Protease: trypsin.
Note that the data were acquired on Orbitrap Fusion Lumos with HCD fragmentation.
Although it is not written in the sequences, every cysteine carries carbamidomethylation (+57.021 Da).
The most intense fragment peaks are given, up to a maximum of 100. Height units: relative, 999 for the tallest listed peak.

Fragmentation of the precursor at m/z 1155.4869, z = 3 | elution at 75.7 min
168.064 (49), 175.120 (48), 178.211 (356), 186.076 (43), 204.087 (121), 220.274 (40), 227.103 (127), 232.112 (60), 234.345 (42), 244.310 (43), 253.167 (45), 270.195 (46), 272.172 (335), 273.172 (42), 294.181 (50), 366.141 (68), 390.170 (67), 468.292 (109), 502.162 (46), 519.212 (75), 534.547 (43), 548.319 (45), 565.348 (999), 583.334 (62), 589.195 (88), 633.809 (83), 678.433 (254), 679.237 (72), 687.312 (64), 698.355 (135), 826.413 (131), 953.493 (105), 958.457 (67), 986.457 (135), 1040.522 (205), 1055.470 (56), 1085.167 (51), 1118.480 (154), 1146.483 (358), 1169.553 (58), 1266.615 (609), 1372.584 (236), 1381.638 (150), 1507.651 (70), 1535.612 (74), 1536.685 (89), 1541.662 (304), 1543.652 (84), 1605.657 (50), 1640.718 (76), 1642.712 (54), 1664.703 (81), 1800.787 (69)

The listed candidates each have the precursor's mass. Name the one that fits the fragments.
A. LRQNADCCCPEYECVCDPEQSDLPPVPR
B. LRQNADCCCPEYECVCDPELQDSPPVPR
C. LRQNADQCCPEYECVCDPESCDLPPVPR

The answer is C.

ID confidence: confident, 99%
Peak annotations: 175.120 (y1) | 227.103 (PE internal) | 253.167 (b2-NH3) | 270.195 (b2) | 272.172 (y2) | 294.181 (PPV internal) | 390.170 (PEY internal) | 468.292 (y4) | 502.162 (CDPE internal) | 519.212 (PEYE internal) | 548.319 (y5-NH3) | 565.348 (y5) | 583.334 (b5) | 589.195 (PESCD internal) | 633.809 (y11++) | 678.433 (y6) | 679.237 (PEYEC internal) | 698.355 (b6) | 826.413 (b7) | 953.493 (y8) | 958.457 (a8) | 986.457 (b8) | 1040.522 (y9) | 1118.480 (a9) | 1146.483 (b9) | 1169.553 (y10) | 1266.615 (y11) | 1372.584 (b11) | 1381.638 (y12) | 1507.651 (a12) | 1535.612 (b12) | 1541.662 (y13) | 1640.718 (y14) | 1664.703 (b13) | 1800.787 (y15)